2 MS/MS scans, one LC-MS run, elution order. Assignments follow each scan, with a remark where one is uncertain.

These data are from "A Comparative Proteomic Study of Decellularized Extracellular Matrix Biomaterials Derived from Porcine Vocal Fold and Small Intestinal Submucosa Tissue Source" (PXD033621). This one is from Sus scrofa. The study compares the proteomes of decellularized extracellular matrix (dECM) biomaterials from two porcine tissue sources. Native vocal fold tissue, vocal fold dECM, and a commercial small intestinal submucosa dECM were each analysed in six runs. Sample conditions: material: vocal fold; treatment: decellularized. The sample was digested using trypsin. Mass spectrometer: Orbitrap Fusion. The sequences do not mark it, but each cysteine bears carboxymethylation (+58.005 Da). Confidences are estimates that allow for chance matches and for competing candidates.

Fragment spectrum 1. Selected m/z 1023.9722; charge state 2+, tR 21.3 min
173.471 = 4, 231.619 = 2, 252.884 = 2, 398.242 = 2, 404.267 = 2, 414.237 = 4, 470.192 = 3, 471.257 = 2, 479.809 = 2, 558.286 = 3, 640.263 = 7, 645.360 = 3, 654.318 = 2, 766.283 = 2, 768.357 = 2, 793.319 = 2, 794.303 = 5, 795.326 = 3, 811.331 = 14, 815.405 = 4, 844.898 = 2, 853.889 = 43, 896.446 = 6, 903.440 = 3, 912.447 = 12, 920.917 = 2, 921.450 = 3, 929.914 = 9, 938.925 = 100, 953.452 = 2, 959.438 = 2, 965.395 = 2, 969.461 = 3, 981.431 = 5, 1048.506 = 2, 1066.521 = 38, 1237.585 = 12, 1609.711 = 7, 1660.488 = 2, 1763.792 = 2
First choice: unidentified

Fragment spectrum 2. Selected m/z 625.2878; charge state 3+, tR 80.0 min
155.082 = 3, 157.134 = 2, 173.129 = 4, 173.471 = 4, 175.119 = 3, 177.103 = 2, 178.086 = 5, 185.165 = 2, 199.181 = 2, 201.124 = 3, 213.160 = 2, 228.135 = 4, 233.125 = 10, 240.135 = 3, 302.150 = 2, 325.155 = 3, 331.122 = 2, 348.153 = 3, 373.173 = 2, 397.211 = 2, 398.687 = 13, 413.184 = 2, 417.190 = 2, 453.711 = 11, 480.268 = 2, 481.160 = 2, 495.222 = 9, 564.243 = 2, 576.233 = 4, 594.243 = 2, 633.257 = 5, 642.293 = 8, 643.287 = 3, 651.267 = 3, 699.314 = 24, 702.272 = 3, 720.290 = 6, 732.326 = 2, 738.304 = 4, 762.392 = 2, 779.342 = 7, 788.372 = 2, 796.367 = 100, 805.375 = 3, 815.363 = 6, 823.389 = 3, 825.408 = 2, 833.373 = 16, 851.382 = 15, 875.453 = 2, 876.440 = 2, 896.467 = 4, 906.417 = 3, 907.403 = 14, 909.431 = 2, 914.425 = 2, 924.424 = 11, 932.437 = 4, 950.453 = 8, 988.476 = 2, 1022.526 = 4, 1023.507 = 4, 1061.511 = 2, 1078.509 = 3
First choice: not identified